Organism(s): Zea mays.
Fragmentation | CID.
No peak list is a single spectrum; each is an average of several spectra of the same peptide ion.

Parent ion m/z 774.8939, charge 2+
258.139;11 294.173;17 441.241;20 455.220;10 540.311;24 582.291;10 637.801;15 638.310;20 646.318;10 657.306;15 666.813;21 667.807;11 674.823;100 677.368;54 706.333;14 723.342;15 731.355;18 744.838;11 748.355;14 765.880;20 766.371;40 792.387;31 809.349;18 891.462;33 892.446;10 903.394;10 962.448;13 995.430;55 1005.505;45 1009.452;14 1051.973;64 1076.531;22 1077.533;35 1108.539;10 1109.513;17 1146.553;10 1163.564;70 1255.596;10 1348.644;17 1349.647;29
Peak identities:
258.139,b3
294.173,y2
441.241,y3
455.220,b5-H2O
540.311,y4
582.291,y10^2
637.801,y11-NH3^2
638.310,y11-NH3^2 M+1
646.318,y11^2
674.823,y12^2
677.368,y5
731.355,y13^2
765.880,p-H2O^2
766.371,p-NH3^2
792.387,y6
891.462,y7
1005.505,y8
1009.452,b10
1076.531,y9
1108.539,b11
1146.553,y10-NH3
1163.564,y10
1255.596,b12
1348.644,y12
Proposed peptides:
1) SIGQSANVDHVFFK	99%
Modifications: none
Calculated mass: 1547.7732 Da
Share of listed intensity explained: 64%
Residues the ladder does not order: F13-K14